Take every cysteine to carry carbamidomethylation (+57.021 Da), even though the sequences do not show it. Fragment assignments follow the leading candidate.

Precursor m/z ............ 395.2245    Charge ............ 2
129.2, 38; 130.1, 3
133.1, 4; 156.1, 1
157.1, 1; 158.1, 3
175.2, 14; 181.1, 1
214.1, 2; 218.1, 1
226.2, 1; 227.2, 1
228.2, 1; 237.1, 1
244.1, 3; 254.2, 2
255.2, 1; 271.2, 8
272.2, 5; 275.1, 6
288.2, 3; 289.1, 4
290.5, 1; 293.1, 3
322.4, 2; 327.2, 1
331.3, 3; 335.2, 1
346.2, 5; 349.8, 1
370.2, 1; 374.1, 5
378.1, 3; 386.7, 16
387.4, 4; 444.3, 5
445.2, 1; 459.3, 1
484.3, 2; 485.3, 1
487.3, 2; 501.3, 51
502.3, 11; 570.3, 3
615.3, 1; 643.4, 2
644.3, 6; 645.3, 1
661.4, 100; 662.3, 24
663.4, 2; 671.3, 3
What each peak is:
y1	175.2
y2	288.2
y3	387.4
y4	444.3
y5	501.3
y6	661.4
y6^2	331.3
b2	289.1
b3	346.2
b5	502.3
y1-17	158.1
y6-17	644.3
y4 13C	445.2
y6-17 13C	645.3
y6 13C	662.3
Best match: KCGGVLR (0.99)
Theoretical neutral mass: 788.4327 Da; Error: +2.2 ppm; Backbone bonds with an ion: 6 of 6; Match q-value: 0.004; Measured neutral mass: 788.434 Da; Cleavage: one end was not made by the enzyme; Residues the ladder does not order: none

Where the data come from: Biological source: Sus scrofa domesticus. The study asks which proteins in seminal plasma extracellular vesicles relate to sperm motility in boars. Eight Duroc boars were split into high and low sperm motility groups (four each), and vesicle proteomes were compared by label-free LC-MS/MS alongside whole-transcriptome sequencing. Protein cleavage by trypsin. Fragmentation method: HCD. Low-resolution MS/MS; allow 0.5 m/z on fragment masses.